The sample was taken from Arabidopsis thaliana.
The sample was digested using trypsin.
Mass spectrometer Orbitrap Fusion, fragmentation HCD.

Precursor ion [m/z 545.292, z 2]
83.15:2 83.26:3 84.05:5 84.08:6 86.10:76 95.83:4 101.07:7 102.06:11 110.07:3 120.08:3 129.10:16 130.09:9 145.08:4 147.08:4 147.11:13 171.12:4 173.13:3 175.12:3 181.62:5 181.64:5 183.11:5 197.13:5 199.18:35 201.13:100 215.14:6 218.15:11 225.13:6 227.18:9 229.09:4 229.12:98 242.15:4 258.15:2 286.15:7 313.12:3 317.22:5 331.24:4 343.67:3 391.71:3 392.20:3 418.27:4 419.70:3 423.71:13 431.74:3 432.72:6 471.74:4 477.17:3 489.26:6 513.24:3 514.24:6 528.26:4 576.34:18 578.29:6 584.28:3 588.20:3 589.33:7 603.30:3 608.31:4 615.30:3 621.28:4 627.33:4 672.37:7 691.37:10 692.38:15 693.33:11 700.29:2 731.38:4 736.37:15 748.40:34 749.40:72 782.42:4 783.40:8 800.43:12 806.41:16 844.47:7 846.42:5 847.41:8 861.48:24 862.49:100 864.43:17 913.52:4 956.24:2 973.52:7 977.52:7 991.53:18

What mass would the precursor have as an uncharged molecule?
Neutral mass = 2 × (m/z − 1.00728) = 1088.569 Da.

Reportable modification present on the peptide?
Negative.

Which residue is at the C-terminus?
K, lysine.

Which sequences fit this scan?
VELGDGTTVAK (99%)

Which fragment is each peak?
201.13,a2
229.12,b2
86.10,Imm-L/I
748.40,y8
861.48,y9
576.34,y6
129.10,y1-18
147.11,y1
102.06,Imm-E
218.15,y2
691.37,y7
130.09,y1-17
286.15,int. LGD
84.08,Imm-K-17
317.22,y3
84.05,Imm-E-18
171.12,int. LG
418.27,y4

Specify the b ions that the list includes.
b2.

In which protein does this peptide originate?
Pyrophosphate--fructose 6-phosphate 1-phosphotransferase subunit alpha 2 (PFP-ALPHA2, Q9C9K3), residues 36 to 46 (other genes whose proteins hold it: 1).

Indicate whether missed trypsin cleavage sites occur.
No site was missed.